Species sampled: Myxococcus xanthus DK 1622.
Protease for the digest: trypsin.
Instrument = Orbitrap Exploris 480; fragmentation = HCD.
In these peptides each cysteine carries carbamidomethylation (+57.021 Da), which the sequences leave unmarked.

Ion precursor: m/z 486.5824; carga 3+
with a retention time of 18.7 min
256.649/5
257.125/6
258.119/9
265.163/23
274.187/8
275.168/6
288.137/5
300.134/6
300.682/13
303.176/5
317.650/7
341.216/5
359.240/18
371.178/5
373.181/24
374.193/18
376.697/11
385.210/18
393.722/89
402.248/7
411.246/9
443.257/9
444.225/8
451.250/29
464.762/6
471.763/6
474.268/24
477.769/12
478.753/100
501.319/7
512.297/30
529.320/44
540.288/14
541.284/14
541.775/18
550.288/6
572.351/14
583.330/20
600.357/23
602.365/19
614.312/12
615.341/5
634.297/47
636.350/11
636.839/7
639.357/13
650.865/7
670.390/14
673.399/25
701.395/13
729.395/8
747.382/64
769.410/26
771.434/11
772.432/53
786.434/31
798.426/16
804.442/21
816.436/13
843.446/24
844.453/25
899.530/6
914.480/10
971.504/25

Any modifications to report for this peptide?
No, none.

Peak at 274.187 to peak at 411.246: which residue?
The two peaks differ by 137.059; this matches histidine (H), residue mass 137.059.

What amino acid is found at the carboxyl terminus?
Arginine (R)

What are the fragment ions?
y2 at 274.187, y3 at 411.246, y4 at 540.288, y5 at 639.357, y6 at 786.434, y7 at 843.446, y8 at 914.480, y9 at 971.504, y10(2+) at 550.288, y12(2+) at 614.312, b3 at 288.137, y10-18(2+) at 541.284, y10-17(2+) at 541.775, internal GAQ at 257.125, y7 iso1 at 844.453

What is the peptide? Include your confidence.
VMGAQGAGFVEHVR, near certain

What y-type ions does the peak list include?
y2, y3, y4, y5, y6, y7, y8, y9, y10 and y12.

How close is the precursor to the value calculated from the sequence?
Taking 486.5821 as the calculated m/z, the error equals +0.6 ppm.

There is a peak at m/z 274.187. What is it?
Assignment for m/z 274.187: y2, i.e. the last 2 residues (VR), charge 1+.